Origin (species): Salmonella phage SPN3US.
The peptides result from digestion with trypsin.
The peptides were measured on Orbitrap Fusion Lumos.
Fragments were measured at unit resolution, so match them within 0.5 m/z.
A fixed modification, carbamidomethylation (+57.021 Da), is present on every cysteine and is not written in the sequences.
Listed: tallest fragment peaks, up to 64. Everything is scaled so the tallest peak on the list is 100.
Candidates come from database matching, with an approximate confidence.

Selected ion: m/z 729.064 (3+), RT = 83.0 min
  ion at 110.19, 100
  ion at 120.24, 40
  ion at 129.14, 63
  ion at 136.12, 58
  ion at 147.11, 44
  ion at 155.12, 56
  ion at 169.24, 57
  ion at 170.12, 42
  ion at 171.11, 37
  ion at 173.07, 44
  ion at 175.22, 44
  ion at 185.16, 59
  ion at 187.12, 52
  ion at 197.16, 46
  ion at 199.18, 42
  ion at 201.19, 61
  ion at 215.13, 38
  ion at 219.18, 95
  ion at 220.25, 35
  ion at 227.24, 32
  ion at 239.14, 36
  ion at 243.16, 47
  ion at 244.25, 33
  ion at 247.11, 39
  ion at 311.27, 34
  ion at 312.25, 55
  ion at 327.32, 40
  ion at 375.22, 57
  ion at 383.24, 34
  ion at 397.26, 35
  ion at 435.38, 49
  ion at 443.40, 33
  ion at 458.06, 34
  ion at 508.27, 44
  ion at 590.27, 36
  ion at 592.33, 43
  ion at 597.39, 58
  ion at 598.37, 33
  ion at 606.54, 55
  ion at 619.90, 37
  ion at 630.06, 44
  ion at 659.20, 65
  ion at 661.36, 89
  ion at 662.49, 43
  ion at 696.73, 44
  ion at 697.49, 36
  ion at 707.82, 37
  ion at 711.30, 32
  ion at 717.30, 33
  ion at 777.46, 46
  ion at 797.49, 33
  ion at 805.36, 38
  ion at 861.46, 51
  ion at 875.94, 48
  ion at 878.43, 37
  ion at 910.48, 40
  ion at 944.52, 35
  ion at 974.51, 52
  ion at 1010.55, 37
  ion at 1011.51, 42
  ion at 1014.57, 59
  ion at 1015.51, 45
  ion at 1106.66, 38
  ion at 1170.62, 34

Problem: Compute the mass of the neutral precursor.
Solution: It comes to 2184.170 Da, via (m/z − 1.00728) × 3.

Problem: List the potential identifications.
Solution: IAIHLNDTHPVLSIPELM(ox)R
Probability correct: 99%
Close rivals: none found

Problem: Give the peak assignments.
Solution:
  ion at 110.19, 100 imm(H)
  ion at 120.24, 40 unassigned
  ion at 129.14, 63 unassigned
  ion at 136.12, 58 unassigned
  ion at 147.11, 44 unassigned
  ion at 155.12, 56 unassigned
  ion at 169.24, 57 unassigned
  ion at 170.12, 42 unassigned
  ion at 171.11, 37 unassigned
  ion at 173.07, 44 unassigned
  ion at 175.22, 44 y1
  ion at 185.16, 59 b2
  ion at 187.12, 52 unassigned
  ion at 197.16, 46 unassigned
  ion at 199.18, 42 unassigned
  ion at 201.19, 61 unassigned
  ion at 215.13, 38 unassigned
  ion at 219.18, 95 unassigned
  ion at 220.25, 35 unassigned
  ion at 227.24, 32 unassigned
  ion at 239.14, 36 unassigned
  ion at 243.16, 47 unassigned
  ion at 244.25, 33 unassigned
  ion at 247.11, 39 unassigned
  ion at 311.27, 34 unassigned
  ion at 312.25, 55 unassigned
  ion at 327.32, 40 unassigned
  ion at 375.22, 57 unassigned
  ion at 383.24, 34 unassigned
  ion at 397.26, 35 unassigned
  ion at 435.38, 49 b4 or y3
  ion at 443.40, 33 unassigned
  ion at 458.06, 34 unassigned
  ion at 508.27, 44 b9²⁺
  ion at 590.27, 36 unassigned
  ion at 592.33, 43 unassigned
  ion at 597.39, 58 unassigned
  ion at 598.37, 33 unassigned
  ion at 606.54, 55 b11²⁺
  ion at 619.90, 37 unassigned
  ion at 630.06, 44 unassigned
  ion at 659.20, 65 unassigned
  ion at 661.36, 89 y5
  ion at 662.49, 43 unassigned
  ion at 696.73, 44 unassigned
  ion at 697.49, 36 unassigned
  ion at 707.82, 37 unassigned
  ion at 711.30, 32 unassigned
  ion at 717.30, 33 unassigned
  ion at 777.46, 46 b7
  ion at 797.49, 33 unassigned
  ion at 805.36, 38 unassigned
  ion at 861.46, 51 y7
  ion at 875.94, 48 y15²⁺ or b16²⁺
  ion at 878.43, 37 b8
  ion at 910.48, 40 unassigned
  ion at 944.52, 35 y16²⁺
  ion at 974.51, 52 y8
  ion at 1010.55, 37 unassigned
  ion at 1011.51, 42 unassigned
  ion at 1014.57, 59 unassigned
  ion at 1015.51, 45 unassigned
  ion at 1106.66, 38 unassigned
  ion at 1170.62, 34 y10

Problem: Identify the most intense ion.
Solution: At m/z 110.19: imm(H), corresponding to the immonium ion of histidine.

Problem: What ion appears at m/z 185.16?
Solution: m/z 185.16 represents b2, namely the first 2 residues (IA), charge 1+.

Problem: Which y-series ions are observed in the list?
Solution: y1, y5, y7, y8, y10 and y16.